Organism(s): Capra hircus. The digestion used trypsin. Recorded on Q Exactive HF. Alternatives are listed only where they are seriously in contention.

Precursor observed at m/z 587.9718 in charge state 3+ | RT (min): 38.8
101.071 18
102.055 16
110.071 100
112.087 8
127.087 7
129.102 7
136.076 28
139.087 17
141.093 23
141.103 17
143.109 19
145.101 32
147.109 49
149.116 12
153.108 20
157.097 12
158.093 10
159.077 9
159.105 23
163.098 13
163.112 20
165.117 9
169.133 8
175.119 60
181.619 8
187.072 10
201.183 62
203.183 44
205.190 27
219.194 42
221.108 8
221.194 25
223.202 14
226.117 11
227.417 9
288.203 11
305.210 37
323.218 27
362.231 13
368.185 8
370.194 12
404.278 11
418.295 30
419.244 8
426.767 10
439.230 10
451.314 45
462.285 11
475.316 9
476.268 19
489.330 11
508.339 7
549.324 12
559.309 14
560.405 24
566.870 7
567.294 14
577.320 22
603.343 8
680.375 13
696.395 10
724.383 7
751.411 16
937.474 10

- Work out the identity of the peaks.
  Q immonium 101.071 | E immonium 102.055 | R-NH3 immonium 112.087 | Y immonium 136.076 | y1-NH3 158.093 | y1 175.119 | whole tag 305.210 | b1 362.231 | y3 439.230 | b3 476.268 | b4-H2O 559.309 | y4 567.294 | b4 577.320 | y5 680.375 | a5 696.395 | b5 724.383 | y6 751.411 | y8 937.474

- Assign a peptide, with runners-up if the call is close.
  [+304.2054]-GGGTFTGEALQYTR
Estimated confidence: 99%

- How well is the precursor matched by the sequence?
  Calculated m/z: 587.9739; error: -3.7 ppm.

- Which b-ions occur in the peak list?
  b1, b3, b4 and b5.

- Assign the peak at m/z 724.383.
  What appears at m/z 724.383 is b5, namely the first 5 residues (GGGTF), charge 1+.